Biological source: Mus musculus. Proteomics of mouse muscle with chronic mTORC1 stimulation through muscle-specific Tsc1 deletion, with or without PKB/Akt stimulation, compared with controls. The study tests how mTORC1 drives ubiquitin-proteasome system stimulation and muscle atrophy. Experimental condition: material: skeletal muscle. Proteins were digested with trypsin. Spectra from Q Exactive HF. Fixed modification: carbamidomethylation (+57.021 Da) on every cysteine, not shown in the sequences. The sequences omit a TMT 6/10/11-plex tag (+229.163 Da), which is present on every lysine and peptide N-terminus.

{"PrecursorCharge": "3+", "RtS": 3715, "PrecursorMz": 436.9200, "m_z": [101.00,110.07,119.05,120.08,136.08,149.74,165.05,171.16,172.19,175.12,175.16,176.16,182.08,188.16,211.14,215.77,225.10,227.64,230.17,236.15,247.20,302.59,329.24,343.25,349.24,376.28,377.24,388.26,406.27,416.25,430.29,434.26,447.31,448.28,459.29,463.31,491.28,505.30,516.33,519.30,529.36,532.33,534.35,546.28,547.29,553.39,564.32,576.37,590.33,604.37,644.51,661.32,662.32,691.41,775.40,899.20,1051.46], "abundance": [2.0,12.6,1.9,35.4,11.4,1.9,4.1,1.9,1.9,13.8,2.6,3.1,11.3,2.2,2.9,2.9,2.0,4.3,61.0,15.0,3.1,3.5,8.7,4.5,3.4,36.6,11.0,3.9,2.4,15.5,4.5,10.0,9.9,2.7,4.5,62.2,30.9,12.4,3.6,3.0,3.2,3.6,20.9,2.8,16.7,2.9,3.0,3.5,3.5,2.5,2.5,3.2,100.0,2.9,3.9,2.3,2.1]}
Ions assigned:
ion	m/z
y1+	376.28
y2+	463.31
y3+	534.35
b1+	416.25
b2+	547.29
b3+	662.32
b4+	775.40
y3-H2O+	516.33
a1+	388.26
a2+	519.30
intact tag	230.17
Ranked matches:
1. WMDLASK: 0.99
PTMs: only the fixed ones
Molecular formula: C54[13C]8H99N11[15N]2O15S
Calculated mass: 1307.7313 Da
Precursor error: +5.2 ppm
Intensity explained: 54%
Backbone bonds with an ion: 6 of 6
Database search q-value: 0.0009
Source protein: Myosin-binding protein C, slow-type (Mybpc1, A0A571BEN1)